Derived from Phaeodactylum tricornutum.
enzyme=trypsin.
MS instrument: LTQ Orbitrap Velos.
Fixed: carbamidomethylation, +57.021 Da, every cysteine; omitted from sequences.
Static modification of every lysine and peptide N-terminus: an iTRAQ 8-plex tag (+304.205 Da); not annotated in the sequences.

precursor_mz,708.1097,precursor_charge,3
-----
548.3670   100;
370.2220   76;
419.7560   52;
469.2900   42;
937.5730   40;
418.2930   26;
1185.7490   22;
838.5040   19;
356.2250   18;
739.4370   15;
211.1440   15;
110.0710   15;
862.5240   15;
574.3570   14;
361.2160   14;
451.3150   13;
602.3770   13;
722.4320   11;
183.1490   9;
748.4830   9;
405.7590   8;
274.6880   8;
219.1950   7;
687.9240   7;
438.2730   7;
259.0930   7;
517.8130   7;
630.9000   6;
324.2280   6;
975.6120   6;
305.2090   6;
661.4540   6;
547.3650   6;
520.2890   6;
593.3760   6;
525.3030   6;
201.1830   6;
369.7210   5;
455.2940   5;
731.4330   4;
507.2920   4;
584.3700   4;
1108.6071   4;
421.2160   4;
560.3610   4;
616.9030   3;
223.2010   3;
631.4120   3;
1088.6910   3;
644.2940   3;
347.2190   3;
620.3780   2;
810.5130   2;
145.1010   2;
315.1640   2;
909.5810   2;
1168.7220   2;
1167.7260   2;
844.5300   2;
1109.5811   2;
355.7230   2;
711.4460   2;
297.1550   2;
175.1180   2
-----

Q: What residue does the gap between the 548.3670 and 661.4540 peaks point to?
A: The gap comes to 113.0870. The residue that fits is leucine or isoleucine (L/I), residue mass 113.0841.

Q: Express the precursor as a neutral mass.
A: Applying (m/z − 1.00728) × 3 yields 2121.307 Da.

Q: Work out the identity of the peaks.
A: 451.3150 [y1], 548.3670 [y2], 274.6880 [y2 2+], 661.4540 [y3], 748.4830 [y4], 862.5240 [y5], 975.6120 [y6], 1088.6910 [y7], 1185.7490 [y8], 593.3760 [y8 2+], 418.2930 [b1], 602.3770 [b3], 739.4370 [b4], 370.2220 [b4 2+], 838.5040 [b5], 419.7560 [b5 2+], 937.5730 [b6], 469.2900 [b6 2+], 517.8130 [b7 2+], 574.3570 [b8 2+], 630.9000 [b9 2+], 687.9240 [b10 2+], 731.4330 [b11 2+], 1167.7260 [y8-H2O], 1168.7220 [y8-NH3], 584.3700 [b3-H2O], 361.2160 [b4-H2O 2+], 722.4320 [b11-H2O 2+], 711.4460 [a4], 810.5130 [a5], 909.5810 [a6], 183.1490 [int PL-CO], 211.1440 [int PL], 297.1550 [int LNS-H2O], 315.1640 [int LNS], 324.2280 [int PLL], 421.2160 [int PSHV], 520.2890 [int PSHVV], 525.3030 [int PLLNS], 110.0710 [imm. H], 305.2090 [intact tag]

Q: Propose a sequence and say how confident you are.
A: LPSHVVPLLNSLPK
P(correct): 99%
Also possible: none

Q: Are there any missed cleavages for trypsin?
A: No site was missed.

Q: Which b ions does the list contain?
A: b1, b3, b4, b5, b6, b7, b8, b9, b10 and b11.

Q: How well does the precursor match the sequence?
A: Theoretical m/z = 708.1118, thus error = -2.9 ppm.